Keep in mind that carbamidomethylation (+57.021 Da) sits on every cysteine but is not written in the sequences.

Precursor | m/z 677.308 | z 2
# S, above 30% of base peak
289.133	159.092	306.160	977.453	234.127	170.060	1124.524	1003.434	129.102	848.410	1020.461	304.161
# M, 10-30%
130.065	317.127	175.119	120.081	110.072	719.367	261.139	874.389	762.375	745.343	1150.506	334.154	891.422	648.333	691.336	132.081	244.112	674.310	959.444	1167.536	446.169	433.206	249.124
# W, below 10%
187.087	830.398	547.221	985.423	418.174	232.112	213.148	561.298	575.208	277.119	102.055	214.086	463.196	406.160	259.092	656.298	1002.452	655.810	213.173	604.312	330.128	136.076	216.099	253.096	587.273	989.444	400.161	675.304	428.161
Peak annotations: 102.055 -> imm E, 120.081 -> imm F, 159.092 -> imm W, 175.119 -> y_1, 249.124 -> internal FE-CO, 259.092 -> internal EE, 277.119 -> internal FE, 304.161 -> y_2, 306.160 -> a_2, 330.128 -> internal EEA, 334.154 -> b_2, 406.160 -> internal FEE, 433.206 -> y_3, 463.196 -> b_3, 587.273 -> y_4-NH3, 604.312 -> y_4, 674.310 -> y_5-NH3, 691.336 -> y_5, 745.343 -> y_6-NH3, 762.375 -> y_6, 874.389 -> y_7-NH3, 891.422 -> y_7, 1002.452 -> y_8-H2O, 1003.434 -> y_8-NH3, 1020.461 -> y_8, 1150.506 -> y_9-NH3, 1167.536 -> y_9
Candidate: WFEEASK[Carbamyl]EER (0.85) / something else (0.15)
Modifications: carbamylation on K7 | Molecular formula: C59H84N16O21 | Explained intensity: 44%

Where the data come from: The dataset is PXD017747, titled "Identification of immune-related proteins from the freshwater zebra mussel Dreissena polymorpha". Sample source (organism): Dreissena polymorpha. The digestion used trypsin. Spectra were acquired on Q Exactive HF.